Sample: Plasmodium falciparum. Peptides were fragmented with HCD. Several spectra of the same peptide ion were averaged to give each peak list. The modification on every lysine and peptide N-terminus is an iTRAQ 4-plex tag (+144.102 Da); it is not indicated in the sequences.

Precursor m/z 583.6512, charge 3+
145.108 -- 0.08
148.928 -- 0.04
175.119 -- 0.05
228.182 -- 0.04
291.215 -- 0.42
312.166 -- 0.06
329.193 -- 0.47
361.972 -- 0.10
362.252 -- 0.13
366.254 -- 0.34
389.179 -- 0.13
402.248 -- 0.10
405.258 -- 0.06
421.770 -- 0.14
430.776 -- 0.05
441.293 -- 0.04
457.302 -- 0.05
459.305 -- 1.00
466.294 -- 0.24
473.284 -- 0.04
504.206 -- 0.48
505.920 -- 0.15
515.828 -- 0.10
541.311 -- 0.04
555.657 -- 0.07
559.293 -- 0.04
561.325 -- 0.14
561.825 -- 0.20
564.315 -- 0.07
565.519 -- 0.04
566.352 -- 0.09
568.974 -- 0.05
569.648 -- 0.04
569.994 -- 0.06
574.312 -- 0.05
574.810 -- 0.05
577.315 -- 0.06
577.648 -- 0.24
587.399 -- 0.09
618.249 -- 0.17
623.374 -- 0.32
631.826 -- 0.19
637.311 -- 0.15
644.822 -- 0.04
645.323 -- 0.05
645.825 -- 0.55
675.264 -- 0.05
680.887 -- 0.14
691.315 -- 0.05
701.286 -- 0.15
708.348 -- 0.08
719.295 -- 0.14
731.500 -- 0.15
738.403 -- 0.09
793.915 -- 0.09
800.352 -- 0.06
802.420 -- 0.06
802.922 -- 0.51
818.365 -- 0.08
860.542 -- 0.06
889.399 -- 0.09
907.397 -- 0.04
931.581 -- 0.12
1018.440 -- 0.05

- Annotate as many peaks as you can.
  291.215 (y1+); 362.252 (y2+); 459.305 (y3+); 731.500 (y4+); 366.254 (y4++); 860.542 (y5+); 430.776 (y5++); 931.581 (y6+); 466.294 (y6++); 515.828 (y7++); 566.352 (y8++); 623.374 (y9++); 680.887 (y10++); 738.403 (y11++); 389.179 (b2+); 504.206 (b3+); 618.249 (b4+); 719.295 (b5+); 818.365 (b6+); 889.399 (b7+); 1018.440 (b8+); 645.825 (b9++); 441.293 (y3-H2O+); 421.770 (y5-H2O++); 701.286 (b5-H2O+); 800.352 (b6-H2O+); 637.311 (b9-NH3++); 577.648 (parent-H2O+++); 402.248 (int(EK)); 473.284 (int(AEK)); 145.108 (whole tag)

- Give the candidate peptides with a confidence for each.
  EDDNTVAEKPAK - 0.99